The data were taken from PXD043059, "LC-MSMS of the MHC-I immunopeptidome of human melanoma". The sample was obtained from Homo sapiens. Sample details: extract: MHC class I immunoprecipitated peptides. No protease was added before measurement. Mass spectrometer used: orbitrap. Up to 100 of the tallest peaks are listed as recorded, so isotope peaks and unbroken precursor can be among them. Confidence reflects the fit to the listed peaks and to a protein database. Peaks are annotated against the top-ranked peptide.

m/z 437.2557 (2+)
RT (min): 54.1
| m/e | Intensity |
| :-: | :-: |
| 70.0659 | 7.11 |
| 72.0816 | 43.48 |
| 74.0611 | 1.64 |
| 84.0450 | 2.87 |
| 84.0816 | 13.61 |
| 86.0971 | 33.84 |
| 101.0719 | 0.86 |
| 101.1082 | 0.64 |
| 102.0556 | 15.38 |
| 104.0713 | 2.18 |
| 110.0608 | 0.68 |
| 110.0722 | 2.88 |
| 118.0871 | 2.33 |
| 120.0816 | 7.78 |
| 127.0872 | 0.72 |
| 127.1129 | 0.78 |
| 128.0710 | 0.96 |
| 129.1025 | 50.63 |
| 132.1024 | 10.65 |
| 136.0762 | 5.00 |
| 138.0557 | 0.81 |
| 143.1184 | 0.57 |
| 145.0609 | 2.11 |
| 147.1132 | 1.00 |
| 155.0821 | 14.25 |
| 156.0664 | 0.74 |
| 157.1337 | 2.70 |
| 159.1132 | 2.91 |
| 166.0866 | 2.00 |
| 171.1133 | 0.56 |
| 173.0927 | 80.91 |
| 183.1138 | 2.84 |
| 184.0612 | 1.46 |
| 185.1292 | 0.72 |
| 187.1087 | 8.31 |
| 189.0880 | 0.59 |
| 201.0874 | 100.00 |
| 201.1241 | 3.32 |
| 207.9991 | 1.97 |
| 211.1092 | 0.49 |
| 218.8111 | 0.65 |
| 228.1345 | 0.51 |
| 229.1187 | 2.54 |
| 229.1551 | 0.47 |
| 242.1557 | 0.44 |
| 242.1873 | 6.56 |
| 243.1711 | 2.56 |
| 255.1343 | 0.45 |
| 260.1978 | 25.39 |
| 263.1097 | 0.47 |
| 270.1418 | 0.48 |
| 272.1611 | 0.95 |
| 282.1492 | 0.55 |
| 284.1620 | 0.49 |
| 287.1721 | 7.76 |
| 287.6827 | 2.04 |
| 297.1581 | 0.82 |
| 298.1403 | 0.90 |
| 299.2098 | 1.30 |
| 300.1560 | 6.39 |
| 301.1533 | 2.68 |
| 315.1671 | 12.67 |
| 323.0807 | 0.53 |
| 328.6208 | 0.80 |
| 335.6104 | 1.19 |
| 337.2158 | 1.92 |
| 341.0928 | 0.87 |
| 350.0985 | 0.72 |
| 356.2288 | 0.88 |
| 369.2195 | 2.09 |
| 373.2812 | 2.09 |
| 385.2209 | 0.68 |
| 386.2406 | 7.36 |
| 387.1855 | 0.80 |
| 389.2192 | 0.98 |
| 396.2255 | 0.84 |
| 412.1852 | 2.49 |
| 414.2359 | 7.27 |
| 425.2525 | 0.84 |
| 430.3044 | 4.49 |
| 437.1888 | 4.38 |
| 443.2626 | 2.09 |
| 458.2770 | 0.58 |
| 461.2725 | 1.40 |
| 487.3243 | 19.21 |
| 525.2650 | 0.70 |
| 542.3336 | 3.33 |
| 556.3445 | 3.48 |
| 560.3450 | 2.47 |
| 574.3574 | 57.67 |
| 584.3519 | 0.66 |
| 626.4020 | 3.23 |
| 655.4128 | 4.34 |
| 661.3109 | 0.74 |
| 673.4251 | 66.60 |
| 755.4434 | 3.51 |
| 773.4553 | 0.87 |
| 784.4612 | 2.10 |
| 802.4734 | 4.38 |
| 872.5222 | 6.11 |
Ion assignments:
132.1024,y1+
260.1978,y2+
373.2812,y3+
430.3044,y4+
487.3243,y5+
574.3574,y6+
287.6827,y6++
673.4251,y7+
337.2158,y7++
802.4734,y8+
201.0874,b2+
300.1560,b3+
387.1855,b4+
242.1873,y2-H2O+
243.1711,y2-NH3+
556.3445,y6-H2O+
655.4128,y7-H2O+
784.4612,y8-H2O+
282.1492,b3-H2O+
173.0927,a2+
272.1611,a3+
143.1184,internal GL-CO
145.0609,internal SG
159.1132,internal VS-CO
171.1133,internal GL
187.1087,internal VS
201.1241,internal EV-CO
211.1092,internal EV-H2O
228.1345,internal GGL
229.1187,internal EV
299.2098,internal GLK
301.1533,internal VSGG
315.1671,internal SGGL
356.2288,internal GGLK
72.0816,immonium V
84.0450,immonium E-H2O
84.0816,immonium K-NH3
86.0971,immonium L/I
101.1082,immonium K
102.0556,immonium E
Candidates: {"AEVSGGLKI": 0.99}
Chemical formula: C38H68N10O13; Precursor mass error: +0.1 ppm; Bond coverage: 8 of 8; Taxon: Homo sapiens; Order not fixed by the main ion series: none